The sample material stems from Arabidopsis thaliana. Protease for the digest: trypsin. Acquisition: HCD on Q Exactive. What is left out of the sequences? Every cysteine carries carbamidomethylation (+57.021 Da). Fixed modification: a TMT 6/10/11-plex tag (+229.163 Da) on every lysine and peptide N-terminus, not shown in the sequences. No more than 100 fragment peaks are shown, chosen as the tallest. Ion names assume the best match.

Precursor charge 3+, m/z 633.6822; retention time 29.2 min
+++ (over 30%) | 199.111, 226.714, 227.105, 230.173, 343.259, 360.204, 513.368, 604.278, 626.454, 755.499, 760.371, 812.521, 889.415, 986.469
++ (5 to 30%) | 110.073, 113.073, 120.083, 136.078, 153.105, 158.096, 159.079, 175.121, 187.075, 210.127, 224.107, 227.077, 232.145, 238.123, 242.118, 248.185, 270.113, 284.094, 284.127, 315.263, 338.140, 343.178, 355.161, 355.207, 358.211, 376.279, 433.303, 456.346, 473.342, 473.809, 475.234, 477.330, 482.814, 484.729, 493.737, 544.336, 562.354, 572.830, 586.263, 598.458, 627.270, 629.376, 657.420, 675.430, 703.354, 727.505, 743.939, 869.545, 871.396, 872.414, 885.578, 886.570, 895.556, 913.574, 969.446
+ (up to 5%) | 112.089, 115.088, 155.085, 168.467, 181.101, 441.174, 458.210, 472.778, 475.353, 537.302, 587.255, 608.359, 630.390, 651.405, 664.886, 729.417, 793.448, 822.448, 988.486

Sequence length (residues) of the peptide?
Residue count: 16.

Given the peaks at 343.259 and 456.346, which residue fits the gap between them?
Gap of 113.087 observed, consistent with residue mass 113.084 for leucine or isoleucine (L/I).

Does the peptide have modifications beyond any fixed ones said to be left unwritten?
Nope.

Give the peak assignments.
m/z 175.121: y1+ +R
m/z 232.145: y2+ +G
m/z 360.204: y3+ +Q
m/z 475.234: y4+ +D
m/z 238.123: y4++
m/z 604.278: y5+ +E
m/z 703.354: y6+ +V
m/z 760.371: y7+ +G
m/z 889.415: y8+ +E
m/z 986.469: y9+ +P
m/z 493.737: y9++
m/z 343.259: b1+ +I
m/z 456.346: b2+ +L
m/z 513.368: b3+ +G
m/z 626.454: b4+ +L
m/z 755.499: b5+ +E
m/z 812.521: b6+ +G
m/z 913.574: b7+ +T
m/z 158.096: y1-NH3+
m/z 343.178: y3-NH3+
m/z 458.210: y4-NH3+
m/z 586.263: y5-H2O+
m/z 587.255: y5-NH3+
m/z 871.396: y8-H2O+
m/z 969.446: y9-NH3+
m/z 484.729: y9-H2O++
m/z 895.556: b7-H2O+
m/z 315.263: a1+
m/z 598.458: a4+
m/z 727.505: a5+
m/z 885.578: a7+
m/z 159.079: internal GT
m/z 181.101: internal TP-H2O
m/z 187.075: internal EG
m/z 199.111: internal TP
m/z 227.105: internal PE
m/z 284.127: internal PEG
m/z 627.270: internal PEGVED
m/z 112.089: immonium R-NH3
m/z 230.173: tag ion
m/z 872.414: y8-H2O+ M+1
m/z 886.570: a7+ M+1

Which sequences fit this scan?
ILGLEGTPEGVEDQGR
Chance of being right: 99%

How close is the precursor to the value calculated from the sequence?
Theoretical m/z = 633.6722, thus error = +15.8 ppm.

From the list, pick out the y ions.
y1, y2, y3, y4, y5, y6, y7, y8 and y9.

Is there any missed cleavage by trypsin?
None.

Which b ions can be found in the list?
b1, b2, b3, b4, b5, b6 and b7.